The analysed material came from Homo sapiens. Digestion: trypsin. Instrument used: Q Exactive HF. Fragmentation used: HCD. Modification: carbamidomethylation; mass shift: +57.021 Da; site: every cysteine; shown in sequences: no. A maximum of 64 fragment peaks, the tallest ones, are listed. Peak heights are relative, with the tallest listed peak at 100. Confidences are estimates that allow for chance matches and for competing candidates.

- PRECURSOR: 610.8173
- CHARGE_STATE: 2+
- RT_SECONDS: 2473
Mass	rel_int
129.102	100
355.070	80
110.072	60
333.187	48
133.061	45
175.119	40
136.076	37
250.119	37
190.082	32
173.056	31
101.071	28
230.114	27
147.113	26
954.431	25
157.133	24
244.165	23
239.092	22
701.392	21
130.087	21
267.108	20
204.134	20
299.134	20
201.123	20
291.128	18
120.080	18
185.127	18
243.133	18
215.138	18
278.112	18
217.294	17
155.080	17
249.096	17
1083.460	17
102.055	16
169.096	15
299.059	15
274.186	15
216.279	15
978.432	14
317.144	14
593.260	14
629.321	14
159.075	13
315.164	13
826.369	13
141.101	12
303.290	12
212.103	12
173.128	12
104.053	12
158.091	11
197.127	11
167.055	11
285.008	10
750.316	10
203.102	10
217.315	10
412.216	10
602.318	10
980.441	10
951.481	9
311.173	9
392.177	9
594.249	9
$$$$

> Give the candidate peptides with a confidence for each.
NYKPVVQTTGN
Confidence: 0.99

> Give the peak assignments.
y1 = 133.061, y2 = 190.082, y3 = 291.128, y4 = 392.177, b2 = 278.112, b5 = 602.318, b6 = 701.392, y2-NH3 = 173.056, a2 = 250.119, imm Q = 101.071, imm Y = 136.076

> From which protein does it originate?
Neutral cholesterol ester hydrolase 1 (NCEH1, Q6PIU2), residues 299 to 309.